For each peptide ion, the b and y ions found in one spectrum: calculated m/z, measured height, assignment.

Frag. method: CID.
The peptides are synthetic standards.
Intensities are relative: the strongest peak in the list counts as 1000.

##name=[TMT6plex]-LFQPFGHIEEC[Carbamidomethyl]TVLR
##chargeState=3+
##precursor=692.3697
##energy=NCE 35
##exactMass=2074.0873
| m/z | Height | ion |
| :--- | :--- | :--- |
| 288.203 | 20 | y2 |
| 343.254 | 50 | b1 |
| 387.271 | 20 | y3 |
| 488.319 | 40 | y4 |
| 490.323 | 90 | b2 |
| 528.795 | 570 | b7 2+ |
| 578.793 | 140 | y9 2+ |
| 585.337 | 290 | b8 2+ |
| 607.303 | 60 | y10 2+ |
| 618.381 | 440 | b3 |
| 648.350 | 160 | y5 |
| 649.858 | 170 | b9 2+ |
| 680.838 | 10 | y11 2+ |
| 714.380 | 150 | b10 2+ |
| 715.434 | 50 | b4 |
| 729.364 | 150 | y12 2+ |
| 777.392 | 250 | y6 |
| 794.395 | 50 | b11 2+ |
| 844.919 | 20 | b12 2+ |
| 862.502 | 280 | b5 |
| 866.927 | 30 | y14 2+ |
| 894.453 | 40 | b13 2+ |
| 906.435 | 1000 | y7 |
| 919.524 | 580 | b6 |
| 950.995 | 30 | b14 2+ |
| 1019.519 | 500 | y8 |
| 1056.583 | 50 | b7 |
| 1156.578 | 50 | y9 |
| 1213.599 | 90 | y10 |
| 1360.668 | 10 | y11 |
| 1457.721 | 20 | y12 |

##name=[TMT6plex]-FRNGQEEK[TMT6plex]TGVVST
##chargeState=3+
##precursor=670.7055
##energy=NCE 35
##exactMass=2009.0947
| m/z | Height | ion |
| :--- | :--- | :--- |
| 267.173 | 30 | b2 2+ |
| 324.195 | 61 | b3 2+ |
| 352.706 | 30 | b4 2+ |
| 377.239 | 61 | b1 |
| 416.735 | 91 | b5 2+ |
| 481.256 | 182 | b6 2+ |
| 533.340 | 30 | b2 |
| 545.778 | 273 | b7 2+ |
| 563.304 | 273 | y6 |
| 647.383 | 30 | b3 |
| 724.407 | 182 | b8 2+ |
| 739.388 | 30 | y12 2+ |
| 774.930 | 212 | b9 2+ |
| 803.441 | 485 | b10 2+ |
| 817.439 | 91 | y13 2+ |
| 832.463 | 61 | b5 |
| 852.975 | 1000 | b11 2+ |
| 902.510 | 606 | b12 2+ |
| 920.561 | 212 | y7 |
| 946.026 | 91 | b13 2+ |
| 961.505 | 30 | b6 |
| 1049.604 | 91 | y8 |
| 1090.548 | 61 | b7 |

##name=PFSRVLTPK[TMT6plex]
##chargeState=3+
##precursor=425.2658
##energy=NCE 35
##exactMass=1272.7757
| m/z | Height | ion |
| :--- | :--- | :--- |
| 237.168 | 740 | y2 2+ |
| 244.634 | 10 | b4 2+ |
| 245.128 | 80 | b2 |
| 287.692 | 90 | y3 2+ |
| 294.169 | 50 | b5 2+ |
| 332.160 | 10 | b3 |
| 350.711 | 270 | b6 2+ |
| 376.276 | 230 | y1 |
| 393.768 | 30 | y5 2+ |
| 401.235 | 660 | b7 2+ |
| 449.761 | 30 | b8 2+ |
| 471.819 | 20 | y6 2+ |
| 473.328 | 1000 | y2 |
| 488.262 | 80 | b4 |
| 515.335 | 800 | y7 2+ |
| 574.376 | 120 | y3 |
| 587.330 | 40 | b5 |
| 588.869 | 380 | y8 2+ |
| 700.414 | 80 | b6 |
| 801.462 | 170 | b7 |

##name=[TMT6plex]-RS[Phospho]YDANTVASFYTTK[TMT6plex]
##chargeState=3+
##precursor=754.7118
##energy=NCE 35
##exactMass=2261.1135
| m/z | Height | ion |
| :--- | :--- | :--- |
| 289.689 | 10 | y3 2+ |
| 358.670 | 10 | b3 2+ |
| 371.221 | 10 | y4 2+ |
| 376.276 | 390 | y1 |
| 386.271 | 40 | b1 |
| 416.184 | 110 | b4 2+ |
| 444.755 | 70 | y5 2+ |
| 451.702 | 60 | b5 2+ |
| 477.323 | 360 | y2 |
| 488.271 | 30 | y6 2+ |
| 508.724 | 150 | b6 2+ |
| 523.790 | 30 | y7 2+ |
| 553.270 | 30 | b2 |
| 559.247 | 120 | b7 2+ |
| 573.324 | 60 | y8 2+ |
| 578.371 | 770 | y3 |
| 608.782 | 130 | b8 2+ |
| 623.848 | 30 | y9 2+ |
| 644.300 | 1000 | b9 2+ |
| 680.869 | 100 | y10 2+ |
| 687.816 | 120 | b10 2+ |
| 716.333 | 610 | b3 |
| 741.434 | 690 | y4 |
| 761.350 | 90 | b11 2+ |
| 773.901 | 20 | y12 2+ |
| 831.360 | 150 | b4 |
| 842.882 | 910 | b12 2+ |
| 855.433 | 40 | y13 2+ |
| 888.503 | 350 | y5 |
| 893.406 | 90 | b13 2+ |
| 902.397 | 60 | b5 |
| 938.932 | 20 | y14 2+ |
| 943.930 | 130 | b14 2+ |
| 975.535 | 440 | y6 |
| 1016.440 | 80 | b6 |
| 1046.572 | 400 | y7 |
| 1117.488 | 20 | b7 |
| 1145.640 | 50 | y8 |
| 1216.556 | 30 | b8 |
| 1246.688 | 20 | y9 |
| 1287.593 | 30 | b9 |
| 1360.731 | 10 | y10 |
| 1431.768 | 20 | y11 |

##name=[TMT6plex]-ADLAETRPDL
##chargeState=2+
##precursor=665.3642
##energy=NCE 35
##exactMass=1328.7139
| m/z | Height | ion |
| :--- | :--- | :--- |
| 301.207 | 40 | b1 |
| 344.182 | 50 | y3 |
| 416.234 | 270 | b2 |
| 493.777 | 240 | b7 2+ |
| 500.283 | 10 | y4 |
| 515.264 | 20 | y9 2+ |
| 529.318 | 50 | b3 |
| 542.303 | 20 | b8 2+ |
| 600.355 | 1000 | b4 |
| 601.330 | 460 | y5 |
| 729.398 | 450 | b5 |
| 730.373 | 140 | y6 |
| 801.410 | 60 | y7 |
| 830.446 | 30 | b6 |
| 914.494 | 200 | y8 |
| 986.547 | 10 | b7 |
| 1029.521 | 40 | y9 |

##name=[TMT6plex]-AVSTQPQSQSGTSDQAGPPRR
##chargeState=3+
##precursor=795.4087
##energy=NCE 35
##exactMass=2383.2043
| m/z | Height | ion |
| :--- | :--- | :--- |
| 263.166 | 30 | y4 2+ |
| 291.677 | 50 | y5 2+ |
| 301.207 | 90 | b1 |
| 327.196 | 50 | y6 2+ |
| 391.225 | 1000 | y7 2+ |
| 400.276 | 100 | b2 |
| 428.273 | 20 | y3 |
| 448.738 | 10 | y8 2+ |
| 487.308 | 70 | b3 |
| 492.254 | 20 | y9 2+ |
| 525.326 | 40 | y4 |
| 542.778 | 20 | y10 2+ |
| 571.289 | 70 | y11 2+ |
| 582.347 | 40 | y5 |
| 588.355 | 100 | b4 |
| 614.805 | 70 | y12 2+ |
| 653.384 | 20 | y6 |
| 678.834 | 20 | y13 2+ |
| 716.414 | 580 | b5 |
| 722.350 | 50 | y14 2+ |
| 781.443 | 150 | y7 |
| 834.906 | 180 | y16 2+ |
| 896.470 | 10 | y8 |
| 898.935 | 20 | y17 2+ |
| 941.525 | 100 | b7 |
| 949.459 | 50 | y18 2+ |
| 983.502 | 30 | y9 |
| 992.975 | 270 | y19 2+ |
| 1028.557 | 50 | b8 |
| 1042.509 | 250 | y20 2+ |
| 1084.549 | 20 | y10 |
| 1105.554 | 300 | b20 2+ |
| 1141.571 | 10 | y11 |
| 1156.616 | 40 | b9 |
| 1228.603 | 10 | y12 |
| 1243.648 | 30 | b10 |
| 1300.669 | 10 | b11 |
| 1401.717 | 20 | b12 |
| 1603.776 | 330 | b14 |

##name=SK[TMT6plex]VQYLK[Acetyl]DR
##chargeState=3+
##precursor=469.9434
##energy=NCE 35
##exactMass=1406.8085
| m/z | Height | ion |
| :--- | :--- | :--- |
| 175.119 | 70 | y1 |
| 223.152 | 10 | b2 2+ |
| 230.629 | 60 | y3 2+ |
| 272.686 | 90 | b3 2+ |
| 287.171 | 130 | y4 2+ |
| 290.146 | 170 | y2 |
| 336.716 | 300 | b4 2+ |
| 368.703 | 320 | y5 2+ |
| 418.247 | 520 | b5 2+ |
| 432.732 | 240 | y6 2+ |
| 445.297 | 1000 | b2 |
| 460.251 | 580 | y3 |
| 474.789 | 10 | b6 2+ |
| 482.267 | 180 | y7 2+ |
| 544.366 | 550 | b3 |
| 559.842 | 170 | b7 2+ |
| 573.336 | 750 | y4 |
| 617.356 | 110 | b8 2+ |
| 672.424 | 180 | b4 |
| 736.399 | 1000 | y5 |
| 835.488 | 40 | b5 |
| 864.457 | 80 | y6 |

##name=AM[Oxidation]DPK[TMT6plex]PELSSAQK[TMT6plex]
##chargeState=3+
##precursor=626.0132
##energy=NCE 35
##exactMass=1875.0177
| m/z | Height | ion |
| :--- | :--- | :--- |
| 219.080 | 54 | b2 |
| 252.671 | 32 | y2 2+ |
| 288.189 | 21 | y3 2+ |
| 331.705 | 54 | y4 2+ |
| 334.107 | 129 | b3 |
| 375.221 | 32 | y5 2+ |
| 376.276 | 355 | y1 |
| 394.712 | 65 | b5 2+ |
| 431.763 | 54 | y6 2+ |
| 443.239 | 21 | b6 2+ |
| 496.285 | 43 | y7 2+ |
| 504.334 | 764 | y2 |
| 507.760 | 129 | b7 2+ |
| 544.811 | 323 | y8 2+ |
| 564.302 | 753 | b8 2+ |
| 575.371 | 452 | y3 |
| 607.818 | 903 | b9 2+ |
| 651.334 | 247 | b10 2+ |
| 662.403 | 441 | y4 |
| 686.853 | 688 | b11 2+ |
| 723.440 | 54 | y9 2+ |
| 749.435 | 495 | y5 |
| 750.882 | 355 | b12 2+ |
| 771.966 | 1000 | y10 2+ |
| 788.417 | 333 | b5 |
| 829.480 | 495 | y11 2+ |
| 862.520 | 151 | y6 |
| 991.562 | 11 | y7 |
| 1014.513 | 21 | b7 |
| 1088.615 | 108 | y8 |
| 1127.597 | 21 | b8 |

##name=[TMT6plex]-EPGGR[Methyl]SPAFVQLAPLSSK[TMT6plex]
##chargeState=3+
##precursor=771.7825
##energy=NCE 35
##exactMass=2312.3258
| m/z | Height | ion |
| :--- | :--- | :--- |
| 332.216 | 20 | y4 2+ |
| 359.213 | 170 | b1 |
| 370.716 | 10 | b5 2+ |
| 376.276 | 50 | y1 |
| 380.742 | 80 | y5 2+ |
| 414.232 | 30 | b6 2+ |
| 416.260 | 10 | y6 2+ |
| 463.308 | 90 | y2 |
| 498.277 | 10 | b8 2+ |
| 550.340 | 180 | y3 |
| 570.308 | 20 | b4 |
| 571.811 | 70 | b9 2+ |
| 621.346 | 130 | b10 2+ |
| 663.424 | 80 | y4 |
| 685.375 | 1000 | b11 2+ |
| 740.425 | 40 | b5 |
| 741.917 | 920 | b12 2+ |
| 743.945 | 60 | y12 2+ |
| 760.477 | 960 | y5 |
| 777.435 | 90 | b13 2+ |
| 825.962 | 10 | b14 2+ |
| 827.457 | 20 | b6 |
| 831.514 | 200 | y6 |
| 882.504 | 90 | b15 2+ |
| 901.030 | 10 | y15 2+ |
| 926.020 | 60 | b16 2+ |
| 929.541 | 20 | y16 2+ |
| 944.598 | 90 | y7 |
| 969.536 | 60 | b17 2+ |
| 978.067 | 450 | y17 2+ |
| 995.547 | 10 | b8 |
| 1072.656 | 30 | y8 |
| 1142.616 | 20 | b9 |
| 1241.684 | 50 | b10 |
| 1369.743 | 20 | b11 |
| 1482.827 | 10 | b12 |
| 1486.883 | 10 | y12 |
| 1553.864 | 30 | b13 |

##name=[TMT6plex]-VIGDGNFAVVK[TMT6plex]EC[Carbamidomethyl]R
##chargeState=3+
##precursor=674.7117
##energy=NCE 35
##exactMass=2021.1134
| m/z | Height | ion |
| :--- | :--- | :--- |
| 329.239 | 160 | b1 |
| 335.150 | 270 | y2 |
| 411.229 | 20 | y4 2+ |
| 442.323 | 90 | b2 |
| 460.763 | 30 | y5 2+ |
| 464.192 | 30 | y3 |
| 499.344 | 20 | b3 |
| 510.297 | 60 | y6 2+ |
| 545.816 | 50 | y7 2+ |
| 614.371 | 500 | b4 |
| 619.350 | 90 | y8 2+ |
| 704.882 | 1000 | y10 2+ |
| 779.971 | 150 | b11 2+ |
| 785.435 | 190 | b6 |
| 790.906 | 110 | y12 2+ |
| 821.450 | 80 | y4 |
| 844.493 | 660 | b12 2+ |
| 847.448 | 610 | y13 2+ |
| 920.518 | 100 | y5 |
| 924.508 | 190 | b13 2+ |
| 932.504 | 190 | b7 |
| 1003.541 | 90 | b8 |
| 1019.587 | 50 | y6 |
| 1090.624 | 30 | y7 |
| 1102.609 | 40 | b9 |
| 1201.678 | 10 | b10 |

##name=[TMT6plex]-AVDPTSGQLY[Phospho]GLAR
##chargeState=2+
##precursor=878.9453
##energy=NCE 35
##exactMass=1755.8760
| m/z | Height | ion |
| :--- | :--- | :--- |
| 301.207 | 70 | b1 |
| 400.276 | 90 | b2 |
| 416.262 | 10 | y4 |
| 515.303 | 1000 | b3 |
| 659.291 | 20 | y5 |
| 713.403 | 30 | b5 |
| 772.375 | 30 | y6 |
| 800.435 | 30 | b6 |
| 857.457 | 20 | b7 |
| 957.455 | 60 | y8 |
| 985.515 | 30 | b8 |
| 1044.487 | 50 | y9 |
| 1098.599 | 20 | b9 |
| 1145.535 | 70 | y10 |
| 1242.588 | 850 | y11 |
| 1341.629 | 20 | b10 |
| 1357.615 | 50 | y12 |
| 1456.683 | 30 | y13 |
| 1511.734 | 10 | b12 |
| 1582.772 | 30 | b13 |

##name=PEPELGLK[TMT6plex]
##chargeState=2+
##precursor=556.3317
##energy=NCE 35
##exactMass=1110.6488
| m/z | Height | ion |
| :--- | :--- | :--- |
| 227.103 | 80 | b2 |
| 376.276 | 100 | y1 |
| 443.284 | 1000 | y6 2+ |
| 453.198 | 20 | b4 |
| 489.360 | 40 | y2 |
| 507.805 | 20 | y7 2+ |
| 546.381 | 130 | y3 |
| 566.282 | 50 | b5 |
| 623.304 | 20 | b6 |
| 659.465 | 50 | y4 |
| 736.388 | 50 | b7 |
| 885.561 | 140 | y6 |

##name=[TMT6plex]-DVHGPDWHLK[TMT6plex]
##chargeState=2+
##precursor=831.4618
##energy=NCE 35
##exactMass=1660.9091
| m/z | Height | ion |
| :--- | :--- | :--- |
| 345.197 | 300 | b1 |
| 376.276 | 240 | y1 |
| 444.266 | 240 | b2 |
| 489.360 | 250 | y2 |
| 541.303 | 80 | y7 2+ |
| 581.324 | 330 | b3 |
| 587.286 | 40 | b8 2+ |
| 609.833 | 140 | y8 2+ |
| 626.419 | 160 | y3 |
| 638.346 | 200 | b4 |
| 643.828 | 20 | b9 2+ |
| 659.367 | 360 | y9 2+ |
| 735.399 | 20 | b5 |
| 812.498 | 1000 | y4 |
| 850.426 | 810 | b6 |
| 927.525 | 30 | y5 |
| 1024.578 | 250 | y6 |
| 1036.505 | 90 | b7 |
| 1081.599 | 550 | y7 |
| 1173.564 | 160 | b8 |
| 1218.658 | 240 | y8 |
| 1286.648 | 140 | b9 |
| 1317.727 | 180 | y9 |